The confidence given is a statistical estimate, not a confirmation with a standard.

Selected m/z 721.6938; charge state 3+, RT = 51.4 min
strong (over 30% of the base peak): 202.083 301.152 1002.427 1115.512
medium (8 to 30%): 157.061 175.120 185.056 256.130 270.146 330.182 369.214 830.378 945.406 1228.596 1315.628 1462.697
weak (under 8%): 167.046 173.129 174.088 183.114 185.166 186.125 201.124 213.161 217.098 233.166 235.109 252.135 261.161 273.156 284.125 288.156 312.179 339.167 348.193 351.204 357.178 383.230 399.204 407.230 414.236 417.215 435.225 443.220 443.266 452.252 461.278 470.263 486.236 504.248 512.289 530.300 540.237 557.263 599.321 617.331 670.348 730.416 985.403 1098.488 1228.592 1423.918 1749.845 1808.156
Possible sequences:
1) SNVISSIFSLIGDC(cam)LNMHR: 99%
PTMs: carbamidomethylation on C14; Intensity explained: 80%; Bond coverage: 15 of 18; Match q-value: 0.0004; Protein: Glutamate dehydrogenase, putative (PF3D7_0802000, Q8IAM0); Position in protein: 253-271; Organism: Plasmodium falciparum; Measured neutral mass: 2162.060 Da; Order not shown by the fragments: S1-N2, S5-I7
What each peak is:
- 202.083: b2+
- 1002.427: y8+
- 1115.512: y9+
- 301.152: b3+
- 1315.628: y11+
- 830.378: y6+
- 270.146: internal ISS-H2O
- 1462.697: y12+
- 185.056: b2-NH3+
- 330.182: internal SIF-H2O
- 945.406: y7+
- 175.120: y1+
- 201.124: internal IS
- 312.179: y2+
- 173.129: internal IS-CO
- 557.263: y4+
- 288.156: internal ISS
- 174.088: a2+
- 348.193: internal SIF
- 985.403: y8-NH3+
- 435.225: internal SSIF
- 185.166: internal VI-CO
- 273.156: a3+
- 443.220: y3+
- 670.348: y5+
- 235.109: internal FS
- 1098.488: y9-NH3+
- 213.161: internal VI
- 284.125: b3-NH3+
- 233.166: internal IF-CO
- 261.161: internal IF
- 461.278: internal IFSL
- 217.098: internal FS-H2O
- 1749.845: y15+
- 540.237: y4-NH3+
- 414.236: b4+
- 183.114: internal IS-H2O
- 1228.592: y10+

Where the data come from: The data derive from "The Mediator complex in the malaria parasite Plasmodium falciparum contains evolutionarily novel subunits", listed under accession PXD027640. Material from Plasmodium falciparum 3D7 was analysed. The sample: strain: 3D7; genotype: PfMed31 HA-tagged; treatment: bait: PfMed31-HA. Protein digestion was performed with trypsin. Recorded on Q Exactive.